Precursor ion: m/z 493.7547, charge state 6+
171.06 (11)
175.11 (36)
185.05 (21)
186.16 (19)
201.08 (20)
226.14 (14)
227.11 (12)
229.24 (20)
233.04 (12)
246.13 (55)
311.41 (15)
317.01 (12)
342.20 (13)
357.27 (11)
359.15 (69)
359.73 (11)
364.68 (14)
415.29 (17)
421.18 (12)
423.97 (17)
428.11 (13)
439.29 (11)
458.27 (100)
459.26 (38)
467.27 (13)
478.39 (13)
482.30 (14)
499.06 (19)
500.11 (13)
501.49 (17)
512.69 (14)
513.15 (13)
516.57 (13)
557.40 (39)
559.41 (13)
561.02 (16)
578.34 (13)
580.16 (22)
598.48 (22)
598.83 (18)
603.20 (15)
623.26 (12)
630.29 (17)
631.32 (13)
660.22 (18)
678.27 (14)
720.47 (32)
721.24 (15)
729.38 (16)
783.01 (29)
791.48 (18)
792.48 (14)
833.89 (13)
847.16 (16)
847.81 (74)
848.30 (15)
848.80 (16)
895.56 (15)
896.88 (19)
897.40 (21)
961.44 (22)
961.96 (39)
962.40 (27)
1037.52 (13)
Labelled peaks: {"175.11": "y1+", "246.13": "y2+", "359.15": "y3+", "458.27": "y4+", "557.40": "y5+", "720.47": "y6+", "791.48": "y7+", "482.30": "b4+", "895.56": "b7+", "561.02": "b9++", "783.01": "b14++", "847.81": "b15++", "897.40": "b16++", "961.96": "b17++", "342.20": "y3-NH3+", "459.26": "y4+ isotope"}
Peptide: KSEHHLYKPQASSAEVEMNAYVVLAR
Chance of being right: 0.99
Molecular formula: C130H205N37O40S; Precursor error: -0.7 ppm; Explained intensity: 45%; Bonds covered: 14 of 25; Order not shown by the fragments: K1-H4, H5-Y7, K8-P9, Q10-A14, M18-N19

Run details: The sample under study is from Mus musculus. Proteins were subjected to digestion with trypsin. Expect fragment mass errors of up to 0.5 m/z.